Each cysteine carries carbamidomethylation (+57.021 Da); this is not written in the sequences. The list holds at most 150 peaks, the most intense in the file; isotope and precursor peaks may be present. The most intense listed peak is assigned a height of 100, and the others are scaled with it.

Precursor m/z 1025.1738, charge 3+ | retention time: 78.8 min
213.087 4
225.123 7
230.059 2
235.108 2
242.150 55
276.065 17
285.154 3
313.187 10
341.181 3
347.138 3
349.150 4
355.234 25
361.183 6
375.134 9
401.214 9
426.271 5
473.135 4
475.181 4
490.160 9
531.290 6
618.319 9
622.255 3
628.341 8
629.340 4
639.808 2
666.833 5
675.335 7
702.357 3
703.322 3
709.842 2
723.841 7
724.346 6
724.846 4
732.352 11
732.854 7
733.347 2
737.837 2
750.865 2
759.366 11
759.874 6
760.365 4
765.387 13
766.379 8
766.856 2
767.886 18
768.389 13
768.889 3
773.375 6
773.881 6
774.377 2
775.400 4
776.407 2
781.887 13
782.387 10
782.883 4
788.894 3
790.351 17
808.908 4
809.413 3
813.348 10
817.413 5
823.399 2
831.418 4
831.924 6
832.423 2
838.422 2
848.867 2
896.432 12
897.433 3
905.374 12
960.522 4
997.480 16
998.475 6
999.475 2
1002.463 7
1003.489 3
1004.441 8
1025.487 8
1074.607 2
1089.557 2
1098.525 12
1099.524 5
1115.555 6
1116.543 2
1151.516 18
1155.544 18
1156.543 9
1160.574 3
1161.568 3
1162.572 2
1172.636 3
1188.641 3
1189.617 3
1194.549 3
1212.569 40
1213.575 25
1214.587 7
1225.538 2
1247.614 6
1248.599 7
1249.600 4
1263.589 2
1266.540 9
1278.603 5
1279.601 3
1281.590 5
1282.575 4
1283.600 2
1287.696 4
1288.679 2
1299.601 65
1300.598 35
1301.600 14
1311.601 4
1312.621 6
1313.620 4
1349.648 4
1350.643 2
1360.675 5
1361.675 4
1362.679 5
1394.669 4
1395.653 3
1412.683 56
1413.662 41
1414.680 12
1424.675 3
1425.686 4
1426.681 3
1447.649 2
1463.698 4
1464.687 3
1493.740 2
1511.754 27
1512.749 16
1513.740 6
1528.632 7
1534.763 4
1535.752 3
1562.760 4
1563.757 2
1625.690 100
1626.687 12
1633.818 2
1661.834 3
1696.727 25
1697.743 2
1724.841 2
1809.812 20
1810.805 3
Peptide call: CDVDIRKDLYANVVLSGGTTMFSGIADR 0.99
Formula: C131H213N37O44S2; Calculated monoisotopic mass: 3072.5009 Da; Explained intensity: 54%; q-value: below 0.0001; Protein match: Actin (DPMN_090958, A0A9D4QYS5); Taxon: Dreissena polymorpha; Observed mass: 3072.500 Da; Stretches of unproven order: C1-D2, I5-D8, G24-I25, A26-R28
Ion assignments: 235.108: int YA | 242.150: int GIA | 276.065: b(2) | 285.154: int ANV | 313.187: int NVV | 347.138: a(3) | 349.150: int YAN | 361.183: y(3) | 375.134: b(3) | 426.271: int NVVL | 490.160: b(4) | 531.290: y(5) | 618.319: y(6) | 639.808: b(10)(2+) | 675.335: b(11)(2+) | 723.841: b(12)-NH3(2+) | 724.346: b(12)-NH3(2+) M+1 | 724.846: b(12)-NH3(2+) M+2 | 732.352: b(12)(2+) | 732.854: b(12)(2+) M+1 | 765.387: y(7) | 773.375: b(13)-NH3(2+) | 773.881: b(13)-NH3(2+) M+1 | 774.377: b(13)-NH3(2+) M+2 | 781.887: b(13)(2+) | 782.387: b(13)(2+) M+1 | 782.883: b(13)(2+) M+2 | 831.418: b(14)(2+) | 831.924: b(14)(2+) M+1 | 832.423: b(14)(2+) M+2 | 896.432: y(8) | 897.433: y(8) M+1 | 997.480: y(9) | 998.475: y(9) M+1 | 999.475: y(9) M+2 | 1002.463: b(8) | 1089.557: b(20)(2+) | 1098.525: y(10) | 1099.524: y(10) M+1 | 1115.555: b(9) | 1155.544: y(11) | 1156.543: y(11) M+1 | 1194.549: y(12)-H2O | 1212.569: y(12) | 1213.575: y(12) M+1 | 1214.587: y(12) M+2 | 1263.589: b(23)-NH3(2+) | 1278.603: b(10) | 1279.601: b(10) M+1 | 1281.590: y(13)-H2O | 1282.575: y(13)-NH3 | 1299.601: y(13) | 1300.598: y(13) M+1 | 1301.600: y(13) M+2 | 1349.648: b(11) | 1350.643: b(11) M+1 | 1394.669: y(14)-H2O | 1395.653: y(14)-NH3 | 1412.683: y(14) | 1463.698: b(12) | 1493.740: y(15)-H2O | 1511.754: y(15) | 1512.749: y(15) M+1 | 1513.740: y(15) M+2 | 1534.763: a(13) | 1562.760: b(13) | 1563.757: b(13) M+1 | 1661.834: b(14)

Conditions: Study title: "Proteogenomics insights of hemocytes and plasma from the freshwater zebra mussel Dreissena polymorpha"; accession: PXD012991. Organism(s): Dreissena polymorpha. The digest was prepared with trypsin. Spectrometer: Q Exactive.